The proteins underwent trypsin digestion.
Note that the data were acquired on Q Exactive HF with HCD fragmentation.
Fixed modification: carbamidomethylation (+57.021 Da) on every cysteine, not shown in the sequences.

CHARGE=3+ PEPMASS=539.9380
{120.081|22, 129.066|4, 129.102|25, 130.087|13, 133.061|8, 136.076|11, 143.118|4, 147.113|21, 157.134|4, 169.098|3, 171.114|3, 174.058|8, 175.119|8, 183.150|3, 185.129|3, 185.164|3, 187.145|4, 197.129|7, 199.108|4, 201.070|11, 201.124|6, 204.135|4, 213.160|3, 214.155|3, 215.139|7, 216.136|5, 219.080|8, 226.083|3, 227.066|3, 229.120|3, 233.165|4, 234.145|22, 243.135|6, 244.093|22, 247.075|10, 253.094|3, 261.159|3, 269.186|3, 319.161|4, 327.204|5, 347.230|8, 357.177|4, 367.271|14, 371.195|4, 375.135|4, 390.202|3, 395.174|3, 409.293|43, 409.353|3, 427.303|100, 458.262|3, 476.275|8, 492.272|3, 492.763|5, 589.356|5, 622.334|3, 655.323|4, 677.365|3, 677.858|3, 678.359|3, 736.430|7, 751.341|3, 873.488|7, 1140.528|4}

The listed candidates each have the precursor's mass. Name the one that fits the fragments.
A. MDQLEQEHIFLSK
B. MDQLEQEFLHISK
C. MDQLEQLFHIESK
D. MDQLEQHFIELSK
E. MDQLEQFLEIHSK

D = MDQLEQHFIELSK. Looking at matched b and y ions, we get 7 for A, 7 for B, 7 for C, 10 for D and 6 for E.

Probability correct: 99%
Peak assignments: 120.081 is imm. F; 129.102 is y1-H2O; 130.087 is y1-NH3; 147.113 is y1; 216.136 is y2-H2O; 219.080 is a2; 234.145 is y2; 247.075 is b2; 347.230 is y3; 357.177 is int DQL; 371.195 is int QLE; 375.135 is b3; 390.202 is int FIE; 458.262 is y4-H2O; 476.275 is y4; 492.272 is y8-H2O(2+); 492.763 is y8-NH3(2+); 589.356 is y5; 622.334 is y10(2+); 677.365 is y11-H2O(2+); 677.858 is y11-NH3(2+); 678.359 is y11-NH3(2+)+i; 736.430 is y6; 873.488 is y7